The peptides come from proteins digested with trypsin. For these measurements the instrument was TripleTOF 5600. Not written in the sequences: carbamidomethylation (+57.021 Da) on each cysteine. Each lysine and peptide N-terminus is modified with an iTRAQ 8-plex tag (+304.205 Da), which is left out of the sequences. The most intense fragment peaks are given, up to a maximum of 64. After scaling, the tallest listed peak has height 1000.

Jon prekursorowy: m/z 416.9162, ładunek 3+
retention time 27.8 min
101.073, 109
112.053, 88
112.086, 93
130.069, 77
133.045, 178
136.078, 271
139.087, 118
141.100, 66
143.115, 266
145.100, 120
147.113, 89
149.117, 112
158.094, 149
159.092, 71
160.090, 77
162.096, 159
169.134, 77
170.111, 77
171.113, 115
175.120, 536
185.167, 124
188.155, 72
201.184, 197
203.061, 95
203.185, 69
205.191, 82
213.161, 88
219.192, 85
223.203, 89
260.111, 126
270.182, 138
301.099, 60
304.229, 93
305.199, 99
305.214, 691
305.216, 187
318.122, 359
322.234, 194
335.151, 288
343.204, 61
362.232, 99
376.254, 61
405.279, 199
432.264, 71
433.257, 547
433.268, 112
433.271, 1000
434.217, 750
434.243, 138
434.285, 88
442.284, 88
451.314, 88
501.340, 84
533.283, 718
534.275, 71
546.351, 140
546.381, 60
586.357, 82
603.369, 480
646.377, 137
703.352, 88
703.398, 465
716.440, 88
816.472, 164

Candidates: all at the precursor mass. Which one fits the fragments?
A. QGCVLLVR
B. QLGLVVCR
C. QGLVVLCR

QLGLVVCR, choice B. Matched b and y fragment ions: 3 for A, 10 for B and 6 for C.

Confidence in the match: almost certain, 99%
Assignments:
112.086  imm R-NH3
133.045  imm C(cam)
158.094  y1-NH3
171.113  LG internal
175.120  y1
213.161  LV internal
270.182  GLV internal
305.214  whole tag
318.122  y2-NH3
335.151  y2
405.279  a1
433.271  b1
434.217  y3
533.283  y4
546.351  b2
586.357  b3-NH3
603.369  b3
646.377  y5
703.398  y6
816.472  y7